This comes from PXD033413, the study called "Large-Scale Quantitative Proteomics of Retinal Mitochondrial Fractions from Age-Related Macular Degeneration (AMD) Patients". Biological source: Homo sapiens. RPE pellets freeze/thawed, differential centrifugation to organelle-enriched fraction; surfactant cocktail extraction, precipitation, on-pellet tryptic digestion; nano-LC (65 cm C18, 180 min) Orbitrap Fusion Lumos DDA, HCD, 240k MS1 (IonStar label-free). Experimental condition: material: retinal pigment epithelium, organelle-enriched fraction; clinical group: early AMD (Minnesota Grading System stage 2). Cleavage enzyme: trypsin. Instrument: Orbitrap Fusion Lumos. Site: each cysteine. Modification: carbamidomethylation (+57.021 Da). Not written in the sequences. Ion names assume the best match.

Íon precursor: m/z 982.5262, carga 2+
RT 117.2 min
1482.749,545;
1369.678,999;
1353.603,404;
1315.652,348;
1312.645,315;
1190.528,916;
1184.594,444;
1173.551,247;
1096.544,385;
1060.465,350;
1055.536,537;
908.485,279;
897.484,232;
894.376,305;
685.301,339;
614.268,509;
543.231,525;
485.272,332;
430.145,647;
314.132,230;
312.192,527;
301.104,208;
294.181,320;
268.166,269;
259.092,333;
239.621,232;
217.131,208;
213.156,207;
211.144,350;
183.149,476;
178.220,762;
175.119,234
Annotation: 268.166 -> b3, 294.181 -> int PLT-H2O, 312.192 -> int PLT, 485.272 -> y4-NH3, 897.484 -> y16++, 908.485 -> y8, 1055.536 -> y9, 1184.594 -> y10, 1312.645 -> y11, 1369.678 -> y12, 1482.749 -> y13
Plausible peptides:
#1 AVPLTLGQEFSGYVQQVK (strong, 90%)
Modified residues: none
Elemental formula: C90H142N22O27
Theoretical neutral mass: 1963.0415 Da
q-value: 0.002
Taxon: Homo sapiens
Precursor neutral mass: 1963.038 Da
Peptide ends: one end was not made by the enzyme